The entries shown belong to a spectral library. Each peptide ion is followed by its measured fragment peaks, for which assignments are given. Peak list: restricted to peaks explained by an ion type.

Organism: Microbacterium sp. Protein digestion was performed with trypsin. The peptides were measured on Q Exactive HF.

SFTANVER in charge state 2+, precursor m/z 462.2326
72.081	2	Imm-V
74.061	3	Imm-T
84.045	3	Imm-E-18
87.056	4	Imm-N
120.081	23	Imm-F
145.097	2	internal TA-28
173.092	3	internal TA
175.119	17	y1
207.113	100	a2
235.108	15	b2
287.136	4	y2-17
304.163	3	y2
403.228	4	y3
409.712	2	y7-18^2+
517.275	15	y4
588.314	18	y5
689.357	45	y6
Confidence in the match: high, 99%

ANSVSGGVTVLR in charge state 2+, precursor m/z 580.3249
86.097	7	Imm-L/I
169.062	6	b2-17
175.119	8	y1
186.087	26	b2
202.082	5	internal NS
255.108	47	b3-18
273.118	24	b3
354.176	8	b4-18
644.407	8	y6
701.428	24	y7
788.458	100	y8
887.533	17	y9
974.564	29	y10
Confidence in the match: high, 99%